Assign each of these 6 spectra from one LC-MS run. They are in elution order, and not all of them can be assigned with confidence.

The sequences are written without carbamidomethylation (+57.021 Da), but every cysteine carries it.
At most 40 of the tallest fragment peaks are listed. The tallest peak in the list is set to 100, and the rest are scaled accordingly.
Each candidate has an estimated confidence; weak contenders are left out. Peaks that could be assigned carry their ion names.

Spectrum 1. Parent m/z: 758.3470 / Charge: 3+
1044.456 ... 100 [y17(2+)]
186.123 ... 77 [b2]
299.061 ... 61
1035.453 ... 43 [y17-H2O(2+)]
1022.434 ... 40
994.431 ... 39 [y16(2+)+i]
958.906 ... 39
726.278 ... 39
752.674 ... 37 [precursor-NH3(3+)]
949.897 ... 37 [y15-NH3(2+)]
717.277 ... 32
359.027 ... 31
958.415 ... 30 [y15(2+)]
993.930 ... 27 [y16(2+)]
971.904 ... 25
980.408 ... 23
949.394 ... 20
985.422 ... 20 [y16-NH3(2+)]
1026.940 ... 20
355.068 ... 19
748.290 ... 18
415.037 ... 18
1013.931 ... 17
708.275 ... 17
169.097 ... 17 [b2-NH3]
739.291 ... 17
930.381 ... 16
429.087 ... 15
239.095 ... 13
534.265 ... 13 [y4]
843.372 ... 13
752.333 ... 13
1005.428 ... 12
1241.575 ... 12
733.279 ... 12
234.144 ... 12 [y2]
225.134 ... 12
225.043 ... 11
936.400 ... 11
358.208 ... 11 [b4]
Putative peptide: GKTATIYMTFENSKEWNSK and a calcium ion in place of two protons (+37.947 Da), position not fixed by the fragments
Chance of being right: 0.40

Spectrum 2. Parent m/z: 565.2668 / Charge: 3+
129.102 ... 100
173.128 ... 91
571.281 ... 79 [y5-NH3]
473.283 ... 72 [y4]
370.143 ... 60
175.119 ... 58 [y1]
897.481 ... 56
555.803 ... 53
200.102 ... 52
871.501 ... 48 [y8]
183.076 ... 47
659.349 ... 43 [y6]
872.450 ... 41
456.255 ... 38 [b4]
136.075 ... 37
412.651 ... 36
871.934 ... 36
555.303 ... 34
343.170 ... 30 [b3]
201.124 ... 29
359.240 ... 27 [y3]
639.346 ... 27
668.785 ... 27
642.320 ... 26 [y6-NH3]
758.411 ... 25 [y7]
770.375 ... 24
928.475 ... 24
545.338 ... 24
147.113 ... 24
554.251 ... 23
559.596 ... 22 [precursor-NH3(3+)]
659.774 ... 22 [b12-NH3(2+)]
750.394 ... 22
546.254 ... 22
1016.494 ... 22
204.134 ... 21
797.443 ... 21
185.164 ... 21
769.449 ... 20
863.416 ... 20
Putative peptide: RADLDAQLVADNIAR with an iron(III) ion in place of three protons (+52.911 Da) (unlocalised)
Chance of being right: 0.90
From protein: Small ribosomal subunit protein uS3 (rpsC, A0ABM5M3U0) | Residues: 107-121 | Taxon: Bacillus atrophaeus

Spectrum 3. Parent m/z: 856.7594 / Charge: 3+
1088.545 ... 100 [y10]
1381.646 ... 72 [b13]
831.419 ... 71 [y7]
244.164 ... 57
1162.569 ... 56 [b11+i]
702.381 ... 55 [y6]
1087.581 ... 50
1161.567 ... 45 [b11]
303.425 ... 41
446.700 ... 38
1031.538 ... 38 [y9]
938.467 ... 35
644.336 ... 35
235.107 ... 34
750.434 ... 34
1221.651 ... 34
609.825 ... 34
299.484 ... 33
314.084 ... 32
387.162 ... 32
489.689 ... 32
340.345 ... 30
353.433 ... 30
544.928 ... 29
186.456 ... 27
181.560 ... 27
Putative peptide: GLQNSDHPNVVYGVGTVQ[Deamidated]EEVGLR
Chance of being right: 0.90
PTMs: deamidation on Q18 | Error: -2.0 ppm | From protein: YsdC (BATR1942_12190, A0ABN3ZCD1) | Residues: 196-219 | Taxon: Bacillus atrophaeus

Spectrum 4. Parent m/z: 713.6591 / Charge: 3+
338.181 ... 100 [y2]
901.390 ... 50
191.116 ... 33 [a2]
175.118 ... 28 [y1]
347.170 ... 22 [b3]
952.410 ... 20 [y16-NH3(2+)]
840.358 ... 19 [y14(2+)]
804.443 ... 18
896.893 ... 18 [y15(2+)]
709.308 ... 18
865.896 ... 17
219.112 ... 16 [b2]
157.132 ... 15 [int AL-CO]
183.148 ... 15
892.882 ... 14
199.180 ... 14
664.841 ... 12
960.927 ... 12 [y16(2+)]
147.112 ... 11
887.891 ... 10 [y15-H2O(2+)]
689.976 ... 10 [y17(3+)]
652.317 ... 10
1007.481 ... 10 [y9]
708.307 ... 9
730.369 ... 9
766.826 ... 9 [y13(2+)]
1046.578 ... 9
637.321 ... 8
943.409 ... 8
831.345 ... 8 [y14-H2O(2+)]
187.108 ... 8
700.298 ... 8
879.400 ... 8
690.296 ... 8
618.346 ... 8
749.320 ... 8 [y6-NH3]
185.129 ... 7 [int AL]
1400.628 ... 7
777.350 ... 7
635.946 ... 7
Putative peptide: AFQIFDSWVGALNQADYR plus a calcium ion in place of two protons (+37.947 Da), site not determined
Chance of being right: 0.40

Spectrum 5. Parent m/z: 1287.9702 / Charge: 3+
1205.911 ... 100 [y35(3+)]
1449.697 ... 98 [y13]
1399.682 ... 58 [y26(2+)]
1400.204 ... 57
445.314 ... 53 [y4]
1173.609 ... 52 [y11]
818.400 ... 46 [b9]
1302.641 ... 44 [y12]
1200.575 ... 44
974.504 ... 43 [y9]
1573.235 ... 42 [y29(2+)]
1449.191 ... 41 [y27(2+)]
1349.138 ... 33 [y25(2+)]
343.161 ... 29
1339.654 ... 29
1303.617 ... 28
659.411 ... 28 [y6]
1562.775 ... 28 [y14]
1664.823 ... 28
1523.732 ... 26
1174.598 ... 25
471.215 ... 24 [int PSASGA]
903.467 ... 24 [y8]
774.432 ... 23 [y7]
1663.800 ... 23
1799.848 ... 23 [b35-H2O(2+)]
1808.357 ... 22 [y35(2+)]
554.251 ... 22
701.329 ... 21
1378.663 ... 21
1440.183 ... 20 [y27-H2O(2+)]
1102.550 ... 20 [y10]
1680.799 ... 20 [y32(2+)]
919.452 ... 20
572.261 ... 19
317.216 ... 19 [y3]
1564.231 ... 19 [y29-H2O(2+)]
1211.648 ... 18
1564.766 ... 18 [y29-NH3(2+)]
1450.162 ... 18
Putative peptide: FVPSASGATFVTPNPATGETLMTLFEAQAEDVDKAVK plus a sodium ion in place of a proton (+21.982 Da), site not determined
Chance of being right: 0.40

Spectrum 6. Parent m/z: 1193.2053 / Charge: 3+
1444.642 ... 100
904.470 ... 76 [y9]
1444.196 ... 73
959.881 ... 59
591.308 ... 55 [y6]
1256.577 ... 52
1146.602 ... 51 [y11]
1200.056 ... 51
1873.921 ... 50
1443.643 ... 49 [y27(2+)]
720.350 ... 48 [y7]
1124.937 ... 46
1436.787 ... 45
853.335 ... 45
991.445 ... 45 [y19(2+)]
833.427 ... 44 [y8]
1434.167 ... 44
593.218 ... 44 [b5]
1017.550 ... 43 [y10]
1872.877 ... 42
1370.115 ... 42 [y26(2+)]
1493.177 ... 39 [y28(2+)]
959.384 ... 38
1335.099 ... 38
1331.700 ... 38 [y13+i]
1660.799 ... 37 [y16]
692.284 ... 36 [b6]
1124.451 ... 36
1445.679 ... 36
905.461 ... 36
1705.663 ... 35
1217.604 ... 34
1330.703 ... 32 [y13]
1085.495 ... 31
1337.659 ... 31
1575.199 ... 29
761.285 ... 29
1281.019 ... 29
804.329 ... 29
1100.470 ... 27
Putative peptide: GDEQYVFADCAINIAPDSQDLAEIAIESANTAK and a calcium ion in place of two protons (+37.947 Da), position not fixed by the fragments
Chance of being right: 0.40

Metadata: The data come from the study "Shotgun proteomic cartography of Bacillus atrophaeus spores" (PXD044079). Derived from Bacillus atrophaeus ATCC 9372. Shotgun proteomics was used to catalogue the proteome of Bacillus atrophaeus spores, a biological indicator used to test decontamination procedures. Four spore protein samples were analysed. Experimental condition: strain: ATCC 9372; material: spores; extract: SDS-PAGE single band, trypsin digest. Proteolytic enzyme: trypsin. The instrument in this experiment was Q Exactive HF.